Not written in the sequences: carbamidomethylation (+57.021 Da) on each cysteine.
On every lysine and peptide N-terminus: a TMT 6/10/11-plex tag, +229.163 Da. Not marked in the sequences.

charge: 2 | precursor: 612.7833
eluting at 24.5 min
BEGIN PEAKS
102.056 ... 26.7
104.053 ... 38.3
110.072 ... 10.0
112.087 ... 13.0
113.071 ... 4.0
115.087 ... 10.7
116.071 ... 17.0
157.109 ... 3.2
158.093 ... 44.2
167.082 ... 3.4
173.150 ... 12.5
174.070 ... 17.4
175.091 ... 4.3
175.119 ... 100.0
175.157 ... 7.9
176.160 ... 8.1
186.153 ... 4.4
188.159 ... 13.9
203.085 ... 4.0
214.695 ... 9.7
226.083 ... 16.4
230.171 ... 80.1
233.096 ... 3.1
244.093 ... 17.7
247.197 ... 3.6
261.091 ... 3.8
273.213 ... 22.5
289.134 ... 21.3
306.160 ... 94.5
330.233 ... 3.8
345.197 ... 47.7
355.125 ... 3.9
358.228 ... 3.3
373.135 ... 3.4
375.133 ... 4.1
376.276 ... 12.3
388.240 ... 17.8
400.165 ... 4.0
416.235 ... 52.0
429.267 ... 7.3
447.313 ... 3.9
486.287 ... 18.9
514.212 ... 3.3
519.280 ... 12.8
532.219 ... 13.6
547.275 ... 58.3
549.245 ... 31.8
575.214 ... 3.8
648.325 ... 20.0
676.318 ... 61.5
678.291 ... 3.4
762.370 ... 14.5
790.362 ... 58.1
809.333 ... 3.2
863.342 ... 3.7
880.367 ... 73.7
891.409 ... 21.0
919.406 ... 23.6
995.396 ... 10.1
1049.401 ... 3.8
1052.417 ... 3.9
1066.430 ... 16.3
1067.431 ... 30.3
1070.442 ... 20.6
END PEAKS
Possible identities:
  DAMENEMR (confidence 99%)
Mods: only the fixed ones; Elemental formula: C45[13C]4H82N13[15N]O18S2; Precursor error: +3.5 ppm; Matched intensity: 77%
Peak assignments:
175.119,y1
306.160,y2
230.171,cleaved tag
880.367,y7
676.318,b4
547.275,b3
790.362,b5
416.235,b2
345.197,b1
158.093,y1-NH3
104.053,immonium M
549.245,y4
102.056,immonium E
919.406,b6
289.134,y2-NH3
891.409,a6
648.325,a4
388.240,a2
244.093,internal EN
226.083,internal EN-H2O
762.370,a5
532.219,y4-NH3
112.087,immonium R-NH3
519.280,a3
175.091,internal AM-CO
375.133,internal MEN
203.085,internal AM
355.125,internal ENE-H2O
261.091,internal ME
863.342,y7-NH3
678.291,y5
373.135,internal ENE
809.333,y6
157.109,y1-H2O
233.096,internal ME-CO

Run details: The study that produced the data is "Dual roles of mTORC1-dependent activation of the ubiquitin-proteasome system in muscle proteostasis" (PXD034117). The sample is from Mus musculus. The sample: material: skeletal muscle. The protease here was trypsin. Spectrometer: Q Exactive HF.